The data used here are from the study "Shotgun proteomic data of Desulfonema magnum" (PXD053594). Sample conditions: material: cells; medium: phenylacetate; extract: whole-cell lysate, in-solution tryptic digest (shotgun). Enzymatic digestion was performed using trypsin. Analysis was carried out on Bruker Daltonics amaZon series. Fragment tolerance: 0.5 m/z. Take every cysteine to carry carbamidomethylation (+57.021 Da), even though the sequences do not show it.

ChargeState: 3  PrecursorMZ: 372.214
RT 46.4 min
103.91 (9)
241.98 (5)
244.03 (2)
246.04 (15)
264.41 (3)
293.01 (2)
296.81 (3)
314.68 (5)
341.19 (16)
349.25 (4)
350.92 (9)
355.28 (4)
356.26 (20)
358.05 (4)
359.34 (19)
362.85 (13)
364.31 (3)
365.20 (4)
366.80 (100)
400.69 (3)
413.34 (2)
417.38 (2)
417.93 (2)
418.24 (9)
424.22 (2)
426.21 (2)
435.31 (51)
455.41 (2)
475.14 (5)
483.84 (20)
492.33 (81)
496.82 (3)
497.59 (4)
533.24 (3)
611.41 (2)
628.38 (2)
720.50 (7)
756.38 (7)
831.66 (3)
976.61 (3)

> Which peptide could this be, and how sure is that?
#1 MNLKPLQDR 0.99

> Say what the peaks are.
[(418.24, "y3+"), (628.38, "y5+"), (314.68, "y5++"), (756.38, "y6+"), (435.31, "y7++"), (492.33, "y8++"), (246.04, "b2+"), (359.34, "b3+"), (244.03, "b4++"), (349.25, "b6++"), (413.34, "b7++"), (341.19, "b3-H2O+"), (103.91, "imm. M")]